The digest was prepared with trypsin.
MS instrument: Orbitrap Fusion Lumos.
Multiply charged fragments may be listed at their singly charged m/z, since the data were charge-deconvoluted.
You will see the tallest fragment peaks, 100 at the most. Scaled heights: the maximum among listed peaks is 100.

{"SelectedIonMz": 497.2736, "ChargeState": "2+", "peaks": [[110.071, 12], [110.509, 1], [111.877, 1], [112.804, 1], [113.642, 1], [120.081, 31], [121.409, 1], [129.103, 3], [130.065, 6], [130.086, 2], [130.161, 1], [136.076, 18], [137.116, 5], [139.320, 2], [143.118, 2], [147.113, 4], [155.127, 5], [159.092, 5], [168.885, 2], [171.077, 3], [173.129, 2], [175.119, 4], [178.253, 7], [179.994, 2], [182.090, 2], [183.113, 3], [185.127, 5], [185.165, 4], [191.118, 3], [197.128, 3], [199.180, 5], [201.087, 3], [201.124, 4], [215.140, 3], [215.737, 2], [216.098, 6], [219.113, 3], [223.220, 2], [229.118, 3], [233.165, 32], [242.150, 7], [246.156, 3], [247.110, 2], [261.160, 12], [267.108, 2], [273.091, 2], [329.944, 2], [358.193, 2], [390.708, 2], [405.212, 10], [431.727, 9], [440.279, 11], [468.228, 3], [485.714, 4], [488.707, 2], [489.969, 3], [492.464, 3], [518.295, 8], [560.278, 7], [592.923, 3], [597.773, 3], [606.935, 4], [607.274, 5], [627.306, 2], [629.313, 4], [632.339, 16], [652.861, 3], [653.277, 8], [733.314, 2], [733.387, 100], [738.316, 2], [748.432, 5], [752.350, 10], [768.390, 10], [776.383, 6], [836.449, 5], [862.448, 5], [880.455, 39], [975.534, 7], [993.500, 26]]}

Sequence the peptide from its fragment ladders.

The neutral mass is 992.533 Da for the 2+ precursor at m/z 497.2736.

y series, read from the C-terminus, beginning at water plus a proton (19.018):
y1 185.127: +166.109 = R(+10.01)
y2 242.150: +57.023 = G
y3 405.212: +163.062 = Y
y4 518.295: +113.083 = L/I
y5 632.339: +114.044 = N
y6 733.387: +101.048 = T
y7 880.455: +147.068 = F
End of the y ladder to MH+: 113.08 = L/I

We match the spectrum to IFTNLYGR(+10), calculated mass 992.532 Da. Caveat: nothing in these steps tells L from I.

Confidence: almost certain
Fragment annotation: y6 (733.387) | y7 (880.455) | a2 (233.165) | imm(F) (120.081) | imm(Y) (136.076) | y5 (632.339) | b2 (261.160) | y3 (405.212) | y7-H2O^2+ (431.727) | y4 (518.295) | y2 (242.150) | internal TN (216.098) | y7-H2O (862.448) | y1 (185.127) | y6-H2O^2+ (358.193)